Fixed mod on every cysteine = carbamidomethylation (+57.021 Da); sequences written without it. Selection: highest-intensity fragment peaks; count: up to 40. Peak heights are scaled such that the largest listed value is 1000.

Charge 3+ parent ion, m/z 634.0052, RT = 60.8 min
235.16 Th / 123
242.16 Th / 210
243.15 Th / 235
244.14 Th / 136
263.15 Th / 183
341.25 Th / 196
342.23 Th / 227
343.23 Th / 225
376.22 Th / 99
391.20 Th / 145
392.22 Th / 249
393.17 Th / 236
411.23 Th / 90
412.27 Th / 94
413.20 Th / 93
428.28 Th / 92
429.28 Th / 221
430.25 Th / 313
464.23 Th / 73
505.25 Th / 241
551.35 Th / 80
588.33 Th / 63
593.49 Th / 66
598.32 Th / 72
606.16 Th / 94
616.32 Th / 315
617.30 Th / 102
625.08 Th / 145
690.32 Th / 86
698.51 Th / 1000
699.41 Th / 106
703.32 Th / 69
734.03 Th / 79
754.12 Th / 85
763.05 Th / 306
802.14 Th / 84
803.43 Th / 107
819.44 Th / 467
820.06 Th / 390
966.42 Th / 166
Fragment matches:
a2: 235.16
b2: 263.15
y3 or b3: 376.22
b4: 505.25
y10^2+: 593.49
b10^2+: 606.16
y6: 690.32
y12^2+: 698.51
b13-H2O^2+ or y13-H2O^2+: 754.12
y13^2+ or b13^2+: 763.05
y7: 803.43
y14^2+: 819.44
Match: VYLEPLPRELPCGKTQ
Conf.: confident
Modifications: only the fixed ones | Elemental formula: C85H138N22O25S | Monoisotopic mass: 1898.9924 Da | Mass error: +0.7 ppm | Matched intensity: 39% | Backbone bonds with an ion: 5 of 15 | Measured neutral mass: 1898.994 Da | Order taken from the database: V1-Y2, L3-E4, P5-L6, P7-E9, P11-Q16

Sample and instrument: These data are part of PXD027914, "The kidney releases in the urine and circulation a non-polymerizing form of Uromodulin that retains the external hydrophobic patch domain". The sample was prepared from Homo sapiens. Recorded for this sample: method: Orbitrap Fusion Lumos, chymotrypsin digest, CID. Enzymatic digestion was performed using chymotrypsin. Note that fragmentation was by CID. Fragments were measured at unit resolution, so match them within 0.5 m/z.